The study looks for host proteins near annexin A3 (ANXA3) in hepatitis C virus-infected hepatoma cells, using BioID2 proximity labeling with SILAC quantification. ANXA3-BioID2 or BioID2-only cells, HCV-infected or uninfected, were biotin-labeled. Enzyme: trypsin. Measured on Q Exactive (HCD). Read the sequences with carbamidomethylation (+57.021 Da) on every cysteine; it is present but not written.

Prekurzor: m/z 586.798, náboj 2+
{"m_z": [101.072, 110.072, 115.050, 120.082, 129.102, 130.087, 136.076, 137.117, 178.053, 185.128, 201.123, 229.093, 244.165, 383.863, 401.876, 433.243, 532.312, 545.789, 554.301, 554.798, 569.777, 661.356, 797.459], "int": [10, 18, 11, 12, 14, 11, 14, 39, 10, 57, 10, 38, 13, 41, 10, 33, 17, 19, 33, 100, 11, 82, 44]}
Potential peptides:
  GGNM(ox)K(+8)EVFTR(+10) (prob. 0.99)
Mods: oxidation on M4, a heavy SILAC label on K5 and a heavy SILAC label on R10 | Chemical formula: C36[13C]12H79N9[15N]6O16S | Monoisotopic mass: 1171.5775 Da | Bonds covered: 7 of 9 | Measured neutral mass: 1171.581 Da | Residues the ladder does not order: F8-T9
Fragment ions:
  115.050 b2
  120.082 imm F
  185.128 y1
  229.093 b3
  433.243 y3
  532.312 y4
  554.798 prec-CH4SO++
  661.356 y5
  797.459 y6